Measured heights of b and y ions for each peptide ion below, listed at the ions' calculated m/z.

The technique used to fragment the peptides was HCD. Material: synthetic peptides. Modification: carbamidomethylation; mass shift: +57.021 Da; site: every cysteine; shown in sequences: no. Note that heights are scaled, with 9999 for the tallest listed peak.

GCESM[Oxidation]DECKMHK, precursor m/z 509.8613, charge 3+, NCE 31
	147.113,4733 [y1]
	218.059,5893 [b2]
	284.172,1391 [y2]
	352.173,820 [y5^2]
	415.212,998 [y3]
	547.725,1689 [y8^2]
	591.241,9999 [y9^2]
	655.762,7504 [y10^2]
	703.338,1058 [y5]
	832.380,869 [y6]

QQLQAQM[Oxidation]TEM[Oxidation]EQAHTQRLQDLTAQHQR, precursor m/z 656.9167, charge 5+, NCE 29
	175.119,1094 [y1]
	257.124,1664 [b2]
	303.178,679 [y2]
	320.170,741 [y5^2]
	370.208,1573 [b3]
	427.236,838 [y7^2]
	440.236,1771 [y3]
	498.267,1854 [b4]
	569.304,1484 [b5]
	577.971,796 [y14^3]
	644.337,917 [y16^3]
	687.351,1515 [y17^3]
	736.363,6323 [y18^3]
	747.400,1319 [y12^2]
	779.377,4465 [y19^3]
	797.924,1366 [y13^2]
	813.059,9999 [y20^3]
	862.071,4050 [y21^3]
	866.453,3230 [y14^2]
	901.972,1069 [y15^2]
	928.436,1142 [y23^3]

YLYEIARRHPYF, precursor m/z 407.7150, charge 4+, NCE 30
	166.086,9999 [y1]
	277.155,579 [b2]
	329.150,454 [y2]
	426.202,853 [y3]
	455.245,411 [b7^2]
	473.754,792 [y7^2]
	488.258,578 [b11^3]
	530.296,2798 [y8^2]
	594.817,6811 [y9^2]
	650.352,916 [b10^2]
	676.349,5766 [y10^2]

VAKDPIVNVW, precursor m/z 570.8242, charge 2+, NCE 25
	171.113,1155 [b2]
	205.097,8515 [y1]
	299.208,287 [b3]
	304.166,3396 [y2]
	362.224,373 [b7^2]
	414.235,1371 [b4]
	418.208,1142 [y3]
	419.245,6357 [b8^2]
	468.779,3344 [b9^2]
	511.287,193 [b5]
	517.277,516 [y4]
	624.372,2531 [b6]
	723.440,4658 [b7]
	727.414,526 [y6]
	837.483,9999 [b8]
	842.441,206 [y7]
	936.551,8676 [b9]
	970.536,1500 [y8]
	1041.573,763 [y9]

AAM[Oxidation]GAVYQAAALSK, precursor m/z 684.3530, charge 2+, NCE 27
	143.081,786 [b2]
	147.113,1424 [y1]
	234.145,2272 [y2]
	290.117,1719 [b3]
	347.138,2070 [b4]
	347.229,1482 [y3]
	418.175,4299 [b5]
	418.266,1495 [y4]
	489.303,914 [y5]
	517.244,2632 [b6]
	560.340,2125 [y6]
	613.316,3693 [y12^2]
	648.834,500 [y13^2]
	680.307,814 [b7]
	688.399,2624 [y7]
	808.366,423 [b8]
	851.462,9999 [y8]
	879.403,719 [b9]
	950.531,6650 [y9]
	1021.568,1959 [y10]
	1078.589,6865 [y11]
	1225.625,478 [y12]

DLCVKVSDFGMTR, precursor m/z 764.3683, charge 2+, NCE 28
	175.119,803 [y1]
	229.118,1627 [b2]
	276.167,336 [y2]
	389.149,8041 [b3]
	464.229,887 [y4]
	488.217,2147 [b4]
	520.763,2109 [y9^2]
	570.298,1177 [y10^2]
	611.297,6259 [y5]
	616.312,435 [b5]
	650.313,6689 [y11^2]
	706.855,3901 [y12^2]
	715.381,3637 [b6]
	726.324,1443 [y6]
	802.413,641 [b7]
	813.356,9013 [y7]
	912.424,9999 [y8]
	917.440,2413 [b8]
	1040.519,9643 [y9]
	1139.588,3027 [y10]
	1252.570,368 [b11]
	1299.618,862 [y11]
	1353.618,327 [b12]

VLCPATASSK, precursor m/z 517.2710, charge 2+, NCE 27
	147.113,96 [y1]
	213.160,2290 [b2]
	234.145,87 [y2]
	321.177,262 [y3]
	331.179,426 [y7^2]
	373.190,2751 [b3]
	392.214,275 [y4]
	411.195,6952 [y8^2]
	467.737,400 [y9^2]
	493.262,391 [y5]
	564.299,513 [y6]
	661.352,9999 [y7]
	821.382,6259 [y8]
	934.466,398 [y9]

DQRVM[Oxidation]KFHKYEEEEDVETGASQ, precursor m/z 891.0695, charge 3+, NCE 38
	147.076,9999 [y1]
	234.108,9745 [y2]
	244.093,910 [b2]
	400.194,1280 [b3]
	499.262,773 [b4]
	593.811,925 [b9^2]
	646.298,660 [b5]
	739.864,627 [b11^2]
	804.385,532 [b12^2]
	868.907,665 [b13^2]
	921.461,810 [b7]
	933.428,1532 [b14^2]
	990.941,2456 [b15^2]
	1040.476,560 [b16^2]
	1058.520,908 [b8]

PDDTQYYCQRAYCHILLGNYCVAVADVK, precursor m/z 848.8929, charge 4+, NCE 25
	147.113,3327 [y1]
	213.087,4145 [b2]
	246.181,8539 [y2]
	328.114,4680 [b3]
	361.208,1960 [y3]
	429.162,2075 [b4]
	431.229,1100 [y8^2]
	432.245,4084 [y4]
	512.760,1285 [y9^2]
	531.314,4526 [y5]
	557.220,1102 [b5]
	602.351,9857 [y6]
	620.247,7084 [b14^3]
	657.942,6137 [b15^3]
	695.637,6689 [b16^3]
	699.791,1228 [b11^2]
	701.419,7133 [y7]
	711.376,951 [y13^2]
	733.331,2281 [b17^3]
	752.338,1031 [b18^3]
	790.353,2512 [b19^3]
	837.408,1399 [y21^3]
	844.707,2284 [b20^3]
	929.867,6987 [b14^2]
	986.409,2739 [b15^2]
	1024.513,4018 [y9]
	1042.951,1748 [b16^2]
	1099.493,3957 [b17^2]
	1138.556,3730 [y10]
	1185.026,1413 [b19^2]
	1195.578,9999 [y11]
	1308.662,4699 [y12]
	1421.746,3598 [y13]

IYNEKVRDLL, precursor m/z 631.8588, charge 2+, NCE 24
	132.102,241 [y1]
	245.186,712 [y2]
	277.155,2944 [b2]
	391.198,1341 [b3]
	493.785,6972 [y8^2]
	509.769,4550 [b8^2]
	516.314,1980 [y4]
	520.240,1278 [b4]
	566.311,8202 [b9^2]
	575.317,9999 [y9^2]
	615.382,3120 [y5]
	648.335,673 [b5]
	743.477,3161 [y6]
	747.404,966 [b6]
	872.520,2281 [y7]
	903.505,342 [b7]
	986.563,6362 [y8]
	1018.532,1249 [b8]
	1131.616,487 [b9]
	1149.626,1115 [y9]

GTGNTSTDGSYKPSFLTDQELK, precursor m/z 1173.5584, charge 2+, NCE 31
	147.113,1063 [y1]
	159.076,387 [b2]
	216.098,442 [b3]
	260.197,2015 [y2]
	330.141,793 [b4]
	389.239,745 [y3]
	431.188,1080 [b5]
	517.298,2763 [y4]
	518.221,321 [b6]
	619.268,223 [b7]
	632.325,1730 [y5]
	733.373,2215 [y6]
	734.295,923 [b8]
	791.317,257 [b9]
	806.914,430 [y14^2]
	846.457,1542 [y7]
	878.349,344 [b10]
	914.952,279 [y16^2]
	958.468,537 [y17^2]
	993.525,862 [y8]
	1008.992,516 [y18^2]
	1041.412,292 [b11]
	1043.964,330 [b20^2]
	1066.013,262 [y19^2]
	1080.557,715 [y9]
	1094.524,595 [y20^2]
	1100.506,257 [b21^2]
	1169.507,879 [b12]
	1177.610,9999 [y10]
	1266.560,268 [b13]
	1305.705,1964 [y11]
	1468.768,909 [y12]
	1500.660,377 [b15]
	1555.800,524 [y13]
	1612.822,1921 [y14]
	1714.792,293 [b17]
	1727.849,492 [y15]
	1828.896,407 [y16]
	1915.928,304 [y17]